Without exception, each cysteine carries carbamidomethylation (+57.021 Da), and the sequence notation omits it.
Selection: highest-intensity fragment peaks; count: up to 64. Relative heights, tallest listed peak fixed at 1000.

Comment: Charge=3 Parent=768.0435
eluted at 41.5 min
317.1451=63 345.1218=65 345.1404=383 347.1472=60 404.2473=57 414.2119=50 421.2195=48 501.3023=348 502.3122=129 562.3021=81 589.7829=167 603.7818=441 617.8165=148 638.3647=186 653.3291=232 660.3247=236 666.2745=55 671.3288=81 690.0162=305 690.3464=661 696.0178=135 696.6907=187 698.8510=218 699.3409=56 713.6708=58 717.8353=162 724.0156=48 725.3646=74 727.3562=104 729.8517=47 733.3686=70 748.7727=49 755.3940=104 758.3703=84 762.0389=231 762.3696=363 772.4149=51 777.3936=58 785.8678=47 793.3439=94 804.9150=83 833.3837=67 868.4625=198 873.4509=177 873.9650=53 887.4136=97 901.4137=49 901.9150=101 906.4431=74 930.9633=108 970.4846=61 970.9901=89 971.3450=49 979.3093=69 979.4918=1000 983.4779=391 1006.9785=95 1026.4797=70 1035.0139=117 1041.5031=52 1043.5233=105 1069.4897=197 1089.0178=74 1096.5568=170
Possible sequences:
* SEQPDHVLYHIDTEHPLGSK, 99%
PTMs: none
Mass error: +2.6 ppm
Share of listed intensity explained: 75%
Bonds covered: 14 of 19
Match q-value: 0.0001
Measured neutral mass: 2301.109 Da
Order taken from the database: S1-E2, T13-E14, L17-K20
Fragment matches:
979.49,y17++
690.35,y12-NH3++
603.78,b10++
983.48,y9+
345.14,b3+
762.37,precursor-NH3+++
501.30,y5+
660.32,b11++
653.33,y17+++
762.04,precursor-H2O+++
698.85,y12++
868.46,y8+
1069.49,b9+
638.36,y6+
873.45,y15++
1096.56,y10+
717.84,b12++
696.02,y18+++
1035.01,y18-NH3++
930.96,y16++
1043.52,y18++
755.39,y13++
901.92,b15++ iso1
793.34,b7+
970.99,y17-NH3++
804.92,y14++
562.30,int(PDHVL)
725.36,int(PDHVLY)
906.44,b8+
1026.48,b18-NH3++
317.15,a3+
970.48,y17-H2O++
404.25,y4+
1041.50,a9+
414.21,int(LYH)
901.41,b15++

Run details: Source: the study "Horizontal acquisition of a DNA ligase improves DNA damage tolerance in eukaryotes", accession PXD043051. The sample was prepared from Adineta vaga. Experimental condition: material: whole animal soluble protein extract. Proteolysis: trypsin. What were the spectra measured on? timsTOF Pro.